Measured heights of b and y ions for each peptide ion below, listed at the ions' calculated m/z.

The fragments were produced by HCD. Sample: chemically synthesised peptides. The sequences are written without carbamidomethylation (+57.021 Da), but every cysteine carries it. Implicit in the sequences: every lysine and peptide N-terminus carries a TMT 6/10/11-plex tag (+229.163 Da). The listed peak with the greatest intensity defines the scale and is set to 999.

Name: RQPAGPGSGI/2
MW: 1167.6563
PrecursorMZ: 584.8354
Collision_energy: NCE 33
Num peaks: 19
132.102 120 y1
189.123 270 y2
276.155 160 y3
370.224 250 b5²⁺
386.271 360 b1
418.751 200 b6²⁺
430.230 689 y5
447.261 360 b7²⁺
487.251 629 y6
490.777 999 b8²⁺
514.330 440 b2
519.288 869 b9²⁺
655.341 589 y8
682.420 290 b4
739.441 360 b5
783.400 70 y9
893.515 120 b7
980.547 110 b8
1037.569 70 b9

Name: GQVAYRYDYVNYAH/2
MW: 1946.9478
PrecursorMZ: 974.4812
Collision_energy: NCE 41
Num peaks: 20
156.077 999 y1
227.114 230 y2
287.192 110 b1
390.177 30 y3
415.250 280 b2
504.220 20 y4
514.319 240 b3
534.295 10 b7²⁺
585.356 320 b4
591.809 370 b8²⁺
673.341 70 b9²⁺
722.875 40 b10²⁺
748.419 140 b5
779.896 140 b11²⁺
861.428 10 b12²⁺
904.520 20 b6
1067.583 10 b7
1182.610 130 b8
1345.674 10 b9
1558.785 30 b11

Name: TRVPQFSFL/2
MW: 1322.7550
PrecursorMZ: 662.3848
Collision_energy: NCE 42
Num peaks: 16
132.102 250 y1
279.170 694 y2
331.218 166 b1
342.224 361 b4²⁺
406.253 999 b5²⁺
479.787 527 b6²⁺
487.319 694 b2
523.303 721 b7²⁺
586.387 166 b3
596.837 111 b8²⁺
683.440 166 b4
738.382 139 y6
811.499 333 b5
958.567 83 b6
993.552 55 y8
1045.599 111 b7

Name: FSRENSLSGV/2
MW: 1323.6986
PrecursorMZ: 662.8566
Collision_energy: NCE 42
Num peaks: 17
118.086 559 y1
175.108 739 y2
262.140 290 y3
377.239 490 b1
432.232 390 b5²⁺
462.256 999 y5
464.271 380 b2
475.748 739 b6²⁺
532.290 260 b7²⁺
575.806 310 b8²⁺
604.317 430 b9²⁺
620.372 90 b3
749.414 100 b4
861.442 60 y8
863.457 160 b5
948.474 200 y9
950.489 260 b6

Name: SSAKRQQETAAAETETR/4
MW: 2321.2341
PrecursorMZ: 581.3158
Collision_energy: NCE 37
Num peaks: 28
175.119 250 y1
276.167 999 y2
330.215 80 b5³⁺
405.209 60 y3
415.587 40 b7³⁺
416.768 130 b4²⁺
458.602 170 b8³⁺
492.284 140 b9³⁺
494.819 40 b5²⁺
506.257 290 y4
515.963 150 b10³⁺
539.642 250 b11³⁺
563.321 320 b12³⁺
606.335 699 b13³⁺
635.299 160 y5
640.018 230 b14³⁺
640.343 190 y15³⁺
683.032 470 b15³⁺
706.337 170 y6
716.715 110 b16³⁺
737.923 60 b9²⁺
773.441 60 b10²⁺
777.374 150 y7
808.960 200 b11²⁺
844.478 130 b12²⁺
848.411 150 y8
909.000 160 b13²⁺
949.458 120 y9

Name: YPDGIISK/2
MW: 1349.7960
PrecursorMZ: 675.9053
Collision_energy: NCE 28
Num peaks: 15
376.276 70 y1
393.234 999 b1
463.308 140 y2
479.792 70 y7²⁺
490.286 10 b2
576.392 110 y3
605.313 410 b3
662.335 20 b4
689.476 10 y4
746.497 320 y5
775.419 40 b5
861.524 20 y6
888.503 30 b6
958.577 360 y7
975.535 10 b7

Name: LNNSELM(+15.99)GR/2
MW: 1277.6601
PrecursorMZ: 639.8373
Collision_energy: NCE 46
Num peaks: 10
175.119 669 y1
232.140 460 y2
343.254 509 b1
379.176 10 y3
457.297 460 b2
492.260 20 y4
571.340 539 b3
658.372 539 b4
787.415 999 b5
900.499 150 b6

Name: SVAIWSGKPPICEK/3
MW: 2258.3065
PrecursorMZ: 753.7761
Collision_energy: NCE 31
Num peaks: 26
317.202 150 b1
376.276 260 y1
416.271 180 b2
438.247 40 y5²⁺
486.773 450 y6²⁺
505.318 60 y2
600.392 280 b4
644.395 999 b8²⁺
665.349 180 y3
692.921 40 b9²⁺
693.913 110 y8²⁺
737.429 160 y9²⁺
778.433 40 y4
786.471 90 b5
797.990 70 b11²⁺
830.468 150 y10²⁺
873.503 70 b6
875.486 130 y5
878.005 30 b12²⁺
887.010 80 y11²⁺
922.529 70 y12²⁺
930.525 20 b7
942.526 30 b13²⁺
972.063 30 y13²⁺
972.539 609 y6
1287.782 60 b8

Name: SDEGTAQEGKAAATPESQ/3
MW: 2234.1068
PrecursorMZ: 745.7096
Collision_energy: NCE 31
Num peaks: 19
147.076 180 y1
234.108 360 y2
317.202 20 b1
363.151 20 y3
432.229 40 b2
460.204 619 y4
561.251 180 y5
719.341 60 b5
731.383 240 b10²⁺
766.901 260 b11²⁺
790.378 60 b6
802.420 460 b12²⁺
837.928 729 y15²⁺
888.462 999 b14²⁺
918.437 30 b7
1001.510 220 b16²⁺
1045.026 90 b17²⁺
1047.479 40 b8
1188.642 10 y10

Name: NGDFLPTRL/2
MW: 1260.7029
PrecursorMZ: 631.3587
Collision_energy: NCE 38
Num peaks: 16
132.102 10 y1
288.203 50 y2
344.213 160 b1
389.251 20 y3
401.235 60 b2
486.303 200 y4
516.262 999 b3
565.811 240 b8²⁺
599.388 70 y5
663.330 619 b4
746.456 539 y6
776.414 619 b5
861.483 30 y7
873.467 10 b6
918.504 100 y8
974.514 50 b7

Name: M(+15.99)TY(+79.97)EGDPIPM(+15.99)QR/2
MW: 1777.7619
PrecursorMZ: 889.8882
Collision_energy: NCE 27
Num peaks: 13
175.119 70 y1
303.178 40 y2
377.206 80 b1
478.253 20 b2
547.266 330 y4
721.283 10 b3
757.403 999 y6
907.347 10 b5
929.451 50 y8
1022.374 679 b6
1232.511 140 b8
1402.571 20 y11
1476.599 10 b10